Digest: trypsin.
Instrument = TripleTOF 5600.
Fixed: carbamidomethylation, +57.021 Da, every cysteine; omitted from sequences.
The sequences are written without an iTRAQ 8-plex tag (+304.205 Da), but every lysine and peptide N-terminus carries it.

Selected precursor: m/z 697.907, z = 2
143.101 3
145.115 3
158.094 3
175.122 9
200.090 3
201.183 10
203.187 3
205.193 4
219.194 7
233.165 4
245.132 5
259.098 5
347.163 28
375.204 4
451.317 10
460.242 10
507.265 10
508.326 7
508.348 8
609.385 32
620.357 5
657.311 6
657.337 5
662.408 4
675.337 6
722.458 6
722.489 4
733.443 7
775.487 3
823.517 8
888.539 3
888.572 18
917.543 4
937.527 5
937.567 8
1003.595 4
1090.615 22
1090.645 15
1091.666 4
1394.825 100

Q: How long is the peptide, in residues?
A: 10 amino acid residues.

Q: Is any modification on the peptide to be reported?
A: No, nothing to report.

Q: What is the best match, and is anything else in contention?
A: SDLLLAFGVR
Confidence: near certain

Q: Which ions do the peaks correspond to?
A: 175.12 y_1, 662.41 y_6, 775.49 y_7, 888.57 y_8, 1003.60 y_9, 507.27 b_2, 620.36 b_3, 733.44 b_4, 158.09 y_1-NH3

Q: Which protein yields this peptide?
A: Acetolactate synthase (Ahy_A08g041222, A0A445C208), residues 359 to 368; the same sequence is also encoded elsewhere (other genes: 2).

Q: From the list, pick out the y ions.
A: y1, y6, y7, y8 and y9.